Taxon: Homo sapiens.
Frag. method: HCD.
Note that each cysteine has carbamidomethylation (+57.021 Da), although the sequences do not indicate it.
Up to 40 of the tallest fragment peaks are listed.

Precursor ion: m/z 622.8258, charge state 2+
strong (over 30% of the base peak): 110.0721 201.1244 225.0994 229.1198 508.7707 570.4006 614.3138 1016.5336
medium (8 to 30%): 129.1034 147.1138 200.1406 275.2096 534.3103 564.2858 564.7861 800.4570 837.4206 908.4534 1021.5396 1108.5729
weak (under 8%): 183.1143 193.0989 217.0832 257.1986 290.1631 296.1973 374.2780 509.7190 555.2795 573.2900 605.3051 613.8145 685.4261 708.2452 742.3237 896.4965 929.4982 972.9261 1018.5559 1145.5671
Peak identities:
ion	m/z
y9	1016.5336
a2	201.1244
y5	570.4006
b2	229.1198
precursor-NH3(2+)	614.3138
y9(2+)	508.7707
y1-H2O	129.1034
y2	275.2096
y7	800.4570
y10-H2O(2+)	564.2858
y1	147.1138
y10	1145.5671
y8	929.4982
int. ES	217.0832
y6	685.4261
int. PVV	296.1973
precursor-H2O(2+)	613.8145
y2-H2O	257.1986
y3	374.2780
y10(2+)	573.2900
Interpretation: VESEDDPVVKK (confidence 99%)
PTMs: none
Precursor error: +6.0 ppm
Share of listed intensity explained: 69%
Organism: Homo sapiens
Stretches of unproven order: P7-V8